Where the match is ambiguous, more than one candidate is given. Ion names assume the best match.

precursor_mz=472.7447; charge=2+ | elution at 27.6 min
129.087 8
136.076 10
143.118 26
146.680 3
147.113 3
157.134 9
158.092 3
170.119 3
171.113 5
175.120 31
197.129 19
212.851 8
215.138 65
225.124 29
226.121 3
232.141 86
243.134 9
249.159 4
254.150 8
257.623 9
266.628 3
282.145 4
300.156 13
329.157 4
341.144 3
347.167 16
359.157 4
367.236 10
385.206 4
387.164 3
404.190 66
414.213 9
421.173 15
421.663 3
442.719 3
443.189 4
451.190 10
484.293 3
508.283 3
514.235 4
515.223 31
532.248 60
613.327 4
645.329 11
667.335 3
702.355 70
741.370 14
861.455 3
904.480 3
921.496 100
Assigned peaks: 175.12 y1, 232.14 y2, 347.17 y3, 404.19 y4, 532.25 y5, 266.63 y5^2, 645.33 y6, 702.36 y7, 243.13 b2, 300.16 b3, 158.09 y1-17, 329.16 y3-18, 387.16 y4-17, 515.22 y5-17, 225.12 b2-18, 282.15 b3-18, 215.14 a2, 143.12 int(LG-28), 171.11 int(LG)
What it could be:
1. ELGLQGN[Deamidated]GR - almost certain
Mods: deamidation on N7
Monoisotopic mass: 943.4723 Da
Intensity explained: 65%
Cleavages seen: 7 of 8
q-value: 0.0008
From protein: PmbA (pmbA, Q579N4)
Location: 326-334
Precursor neutral mass: 943.475 Da

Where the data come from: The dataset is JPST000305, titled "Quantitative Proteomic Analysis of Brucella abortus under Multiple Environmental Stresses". Sampled organism(s): Brucella abortus. Recorded for this sample: strain: 104-M; material: cells. Protease: trypsin. The instrument used was Q Exactive.